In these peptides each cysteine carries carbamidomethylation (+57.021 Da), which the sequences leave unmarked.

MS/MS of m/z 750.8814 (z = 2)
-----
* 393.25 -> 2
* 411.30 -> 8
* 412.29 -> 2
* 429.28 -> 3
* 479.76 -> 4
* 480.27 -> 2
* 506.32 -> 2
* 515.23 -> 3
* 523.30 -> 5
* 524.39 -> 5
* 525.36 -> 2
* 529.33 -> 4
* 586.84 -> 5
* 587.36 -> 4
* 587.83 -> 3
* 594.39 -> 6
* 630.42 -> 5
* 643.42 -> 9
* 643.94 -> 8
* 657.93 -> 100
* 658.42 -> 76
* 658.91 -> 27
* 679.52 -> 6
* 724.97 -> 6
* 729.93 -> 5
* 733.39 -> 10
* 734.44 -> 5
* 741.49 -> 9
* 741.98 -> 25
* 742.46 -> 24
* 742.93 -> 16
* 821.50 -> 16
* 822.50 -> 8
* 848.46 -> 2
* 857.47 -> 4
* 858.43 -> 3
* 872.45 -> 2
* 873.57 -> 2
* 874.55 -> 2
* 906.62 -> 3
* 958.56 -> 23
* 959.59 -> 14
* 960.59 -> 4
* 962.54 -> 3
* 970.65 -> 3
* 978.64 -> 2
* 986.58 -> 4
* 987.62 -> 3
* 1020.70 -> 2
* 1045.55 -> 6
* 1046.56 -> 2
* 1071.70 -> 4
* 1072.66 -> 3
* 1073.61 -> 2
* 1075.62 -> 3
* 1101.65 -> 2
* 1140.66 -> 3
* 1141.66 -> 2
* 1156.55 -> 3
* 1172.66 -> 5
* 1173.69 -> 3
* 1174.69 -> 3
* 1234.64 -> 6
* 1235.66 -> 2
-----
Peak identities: 630.42 [y6], 873.57 [y8], 986.58 [y9], 1101.65 [y10], 657.93 [y12++], 515.23 [b5], 970.65 [b9], 1156.55 [b11], 741.98 [p-H2O++], 987.62 [y9 isotope]
Top candidate: ADGRDLGWVGEVAR [99%]
Formula: C64H101N21O21 | Explained intensity: 28% | Cleavages seen: 7 of 13 | Protein match: Acetylglutamate kinase (argB, A0A1E7YID4) | Protein positions: 141-154 | Species: Acidithiobacillus caldus | Precursor neutral mass: 1499.748 Da | Order taken from the database: A1-D2, G3-R4, G7-W8, G10-E11, V12-R14

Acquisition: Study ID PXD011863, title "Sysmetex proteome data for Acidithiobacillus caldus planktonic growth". The origin of the sample is Acidithiobacillus caldus. Recorded for this sample: material: planktonic cells. Digested with trypsin. Instrument for these spectra: LTQ Orbitrap Elite. MS2 resolution: low (0.5 m/z tolerance).